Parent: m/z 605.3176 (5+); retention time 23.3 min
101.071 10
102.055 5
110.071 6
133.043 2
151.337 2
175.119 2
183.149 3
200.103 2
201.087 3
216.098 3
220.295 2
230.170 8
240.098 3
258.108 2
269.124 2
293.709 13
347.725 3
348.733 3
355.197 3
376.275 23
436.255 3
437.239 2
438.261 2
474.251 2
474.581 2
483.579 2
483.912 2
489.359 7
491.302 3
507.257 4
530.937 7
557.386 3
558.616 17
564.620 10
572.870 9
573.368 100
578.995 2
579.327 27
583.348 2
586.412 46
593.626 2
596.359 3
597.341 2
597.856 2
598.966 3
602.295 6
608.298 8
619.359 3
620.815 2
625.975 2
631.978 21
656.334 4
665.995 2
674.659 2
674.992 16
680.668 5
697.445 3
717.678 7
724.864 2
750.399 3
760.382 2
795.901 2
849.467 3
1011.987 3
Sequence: [TMT6plex]-RPQFDTEHAHAATMAEQASQPLK[TMT6plex]
Estimated confidence: high, 99%
Mods: a TMT 6/10/11-plex tag on the N-terminus and a TMT 6/10/11-plex tag on K23 | Formula: C125[13C]8H210N36[15N]2O40S | Theoretical neutral mass: 3021.5496 Da | Bonds covered: 14 of 22 | From protein: Translation initiation factor IF-2 (infB, A0A6P1ZGM7) | Residues: 368-390 | Organism: Oceanidesulfovibrio marinus
Labelled peaks:
101.071 10 [immonium Q]
102.055 5 [immonium E]
110.071 6 [immonium H]
133.043 2 [?]
151.337 2 [?]
175.119 2 [?]
183.149 3 [?]
200.103 2 [int(QA)]
201.087 3 [int(AE)]
216.098 3 [int(SQ)]
220.295 2 [?]
230.170 8 [whole tag]
240.098 3 [int(EQ-H2O)]
258.108 2 [int(EQ)]
269.124 2 [?]
293.709 13 [y3²⁺]
347.725 3 [?]
348.733 3 [?]
355.197 3 [?]
376.275 23 [y1]
436.255 3 [?]
437.239 2 [b5²⁺]
438.261 2 [?]
474.251 2 [?]
474.581 2 [?]
483.579 2 [b10³⁺]
483.912 2 [b10³⁺ 13C]
489.359 7 [y2]
491.302 3 [?]
507.257 4 [b11³⁺]
530.937 7 [b12³⁺]
557.386 3 [?]
558.616 17 [?]
564.620 10 [b13³⁺]
572.870 9 [?]
573.368 100 [?]
578.995 2 [?]
579.327 27 [?]
583.348 2 [?]
586.412 46 [y3]
593.626 2 [?]
596.359 3 [?]
597.341 2 [?]
597.856 2 [?]
598.966 3 [?]
602.295 6 [?]
608.298 8 [b14³⁺]
619.359 3 [?]
620.815 2 [b8²⁺]
625.975 2 [?]
631.978 21 [b15³⁺]
656.334 4 [b9²⁺]
665.995 2 [?]
674.659 2 [?]
674.992 16 [b16³⁺]
680.668 5 [?]
697.445 3 [y4-NH3]
717.678 7 [b17³⁺]
724.864 2 [b10²⁺]
750.399 3 [?]
760.382 2 [b11²⁺]
795.901 2 [b12²⁺]
849.467 3 [?]
1011.987 3 [b16²⁺]

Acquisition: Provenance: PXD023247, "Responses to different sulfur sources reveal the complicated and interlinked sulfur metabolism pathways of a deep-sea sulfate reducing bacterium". Taxonomy: Oceanidesulfovibrio marinus. The sample: run type: fraction series; strain: CS1; material: cells. Digestion protease: trypsin. Instrument: Q Exactive Plus (fragmentation by HCD).